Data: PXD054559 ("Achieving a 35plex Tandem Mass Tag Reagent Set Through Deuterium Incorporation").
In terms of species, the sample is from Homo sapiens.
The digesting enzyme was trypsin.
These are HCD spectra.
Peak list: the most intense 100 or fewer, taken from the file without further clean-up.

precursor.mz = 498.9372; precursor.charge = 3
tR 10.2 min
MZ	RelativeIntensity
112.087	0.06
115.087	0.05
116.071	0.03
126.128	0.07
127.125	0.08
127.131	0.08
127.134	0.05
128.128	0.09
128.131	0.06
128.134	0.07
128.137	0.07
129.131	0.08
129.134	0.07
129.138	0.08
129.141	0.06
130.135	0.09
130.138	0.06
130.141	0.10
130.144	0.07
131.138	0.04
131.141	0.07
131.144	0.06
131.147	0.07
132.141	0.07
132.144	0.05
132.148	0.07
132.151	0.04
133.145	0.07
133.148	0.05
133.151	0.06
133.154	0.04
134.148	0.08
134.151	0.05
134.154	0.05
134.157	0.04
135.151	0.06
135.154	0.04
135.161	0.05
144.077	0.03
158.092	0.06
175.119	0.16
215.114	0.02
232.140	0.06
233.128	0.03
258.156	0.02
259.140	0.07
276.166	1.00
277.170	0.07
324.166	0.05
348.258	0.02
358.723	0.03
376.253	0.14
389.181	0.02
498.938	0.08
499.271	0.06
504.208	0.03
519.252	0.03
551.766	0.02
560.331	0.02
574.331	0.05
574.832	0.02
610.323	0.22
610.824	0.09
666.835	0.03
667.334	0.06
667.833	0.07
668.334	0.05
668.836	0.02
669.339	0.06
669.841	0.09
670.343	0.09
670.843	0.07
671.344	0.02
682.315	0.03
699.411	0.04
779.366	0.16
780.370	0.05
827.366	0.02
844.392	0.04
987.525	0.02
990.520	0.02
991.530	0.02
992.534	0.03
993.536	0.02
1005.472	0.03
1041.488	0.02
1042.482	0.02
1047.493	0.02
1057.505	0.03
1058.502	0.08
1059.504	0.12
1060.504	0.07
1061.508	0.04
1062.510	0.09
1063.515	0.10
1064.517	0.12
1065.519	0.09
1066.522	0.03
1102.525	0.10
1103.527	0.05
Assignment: [TMTpro]-APSRPYQDTR - 99%
Mods: a TMTpro tag on the N-terminus | Molecular formula: C58[13C]7H104N18[15N]2O20 | Calculated monoisotopic mass: 1493.7911 Da | Share of listed intensity explained: 73% | Bonds covered: 7 of 9 | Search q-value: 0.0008 | Stretches of unproven order: P2-S3, Q7-D8
Ion assignments:
112.09 imm. R-NH3
126.13 reporter ion
127.13 reporter ion
127.13 reporter ion
127.13 reporter ion
128.13 reporter ion
128.13 reporter ion
128.13 reporter ion
128.14 reporter ion
129.13 reporter ion
129.13 reporter ion
129.14 reporter ion
129.14 reporter ion
130.14 reporter ion
130.14 reporter ion
130.14 reporter ion
130.14 reporter ion
131.14 reporter ion
131.14 reporter ion
131.14 reporter ion
131.15 reporter ion
132.14 reporter ion
132.14 reporter ion
132.15 reporter ion
132.15 reporter ion
133.15 reporter ion
133.15 reporter ion
133.15 reporter ion
133.15 reporter ion
134.15 reporter ion
134.15 reporter ion
134.15 reporter ion
134.16 reporter ion
135.15 reporter ion
135.15 reporter ion
135.16 reporter ion
158.09 y1-NH3
175.12 y1
258.16 y2-H2O
259.14 y2-NH3
276.17 y2
277.17 y2 iso1
348.26 a1
358.72 b4²⁺
376.25 b1
389.18 internal PYQ
498.94 parent³⁺
499.27 parent³⁺ iso1
504.21 internal PYQD
519.25 y4
551.77 y9-NH3²⁺
560.33 b3
610.32 b8²⁺
610.82 b8²⁺ iso1
682.32 y5
699.41 b4-NH3
779.37 y6
780.37 y6 iso1
1005.47 y8-NH3
1102.53 y9-NH3
1103.53 y9-NH3 iso1